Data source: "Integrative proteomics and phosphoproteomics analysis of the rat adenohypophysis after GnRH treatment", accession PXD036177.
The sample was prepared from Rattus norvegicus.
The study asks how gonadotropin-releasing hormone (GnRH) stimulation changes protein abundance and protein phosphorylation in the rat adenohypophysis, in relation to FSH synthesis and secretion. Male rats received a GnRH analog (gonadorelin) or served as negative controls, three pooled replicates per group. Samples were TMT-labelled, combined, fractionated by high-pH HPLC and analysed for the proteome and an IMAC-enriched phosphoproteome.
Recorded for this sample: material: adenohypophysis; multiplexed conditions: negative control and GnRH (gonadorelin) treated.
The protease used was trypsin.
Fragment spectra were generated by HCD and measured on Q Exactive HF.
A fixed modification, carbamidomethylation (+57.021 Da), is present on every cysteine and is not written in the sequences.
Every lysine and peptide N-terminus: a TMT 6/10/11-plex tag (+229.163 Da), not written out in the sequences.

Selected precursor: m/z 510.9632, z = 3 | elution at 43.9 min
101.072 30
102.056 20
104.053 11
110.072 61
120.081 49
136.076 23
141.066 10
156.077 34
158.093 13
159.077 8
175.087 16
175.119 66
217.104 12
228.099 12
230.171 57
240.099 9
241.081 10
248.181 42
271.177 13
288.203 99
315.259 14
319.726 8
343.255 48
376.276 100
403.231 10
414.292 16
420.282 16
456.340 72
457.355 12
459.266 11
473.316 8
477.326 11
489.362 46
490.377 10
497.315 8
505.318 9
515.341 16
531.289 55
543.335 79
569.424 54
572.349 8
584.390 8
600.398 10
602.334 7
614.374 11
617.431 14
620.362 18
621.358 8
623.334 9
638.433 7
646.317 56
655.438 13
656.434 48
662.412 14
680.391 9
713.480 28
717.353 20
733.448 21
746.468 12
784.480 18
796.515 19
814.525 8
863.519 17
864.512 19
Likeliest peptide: LLLSGTADGADLR
Match probability: 99%
Elemental formula: C63[13C]4H116N17[15N]O22
Share of listed intensity explained: 40%
Bonds covered: 10 of 12
Species: Rattus norvegicus
Order not fixed by the main ion series: S4-G5, G9-A10
Annotation:
101.072 30 ?
102.056 20 ?
104.053 11 ?
110.072 61 ?
120.081 49 ?
136.076 23 ?
141.066 10 ?
156.077 34 ?
158.093 13 y1-NH3+
159.077 8 ?
175.087 16 ?
175.119 66 y1+
217.104 12 ?
228.099 12 ?
230.171 57 cleaved tag
240.099 9 ?
241.081 10 ?
248.181 42 ?
271.177 13 y2-NH3+
288.203 99 y2+
315.259 14 a1+
319.726 8 ?
343.255 48 b1+
376.276 100 ?
403.231 10 y3+
414.292 16 ?
420.282 16 ?
456.340 72 b2+
457.355 12 ?
459.266 11 ?
473.316 8 ?
477.326 11 ?
489.362 46 ?
490.377 10 ?
497.315 8 ?
505.318 9 ?
515.341 16 ?
531.289 55 y5+
543.335 79 ?
569.424 54 b3+
572.349 8 ?
584.390 8 ?
600.398 10 ?
602.334 7 ?
614.374 11 ?
617.431 14 ?
620.362 18 ?
621.358 8 ?
623.334 9 ?
638.433 7 ?
646.317 56 y6+
655.438 13 ?
656.434 48 ?
662.412 14 ?
680.391 9 ?
713.480 28 b5+
717.353 20 y7+
733.448 21 ?
746.468 12 ?
784.480 18 ?
796.515 19 b6-H2O+
814.525 8 b6+
863.519 17 ?
864.512 19 ?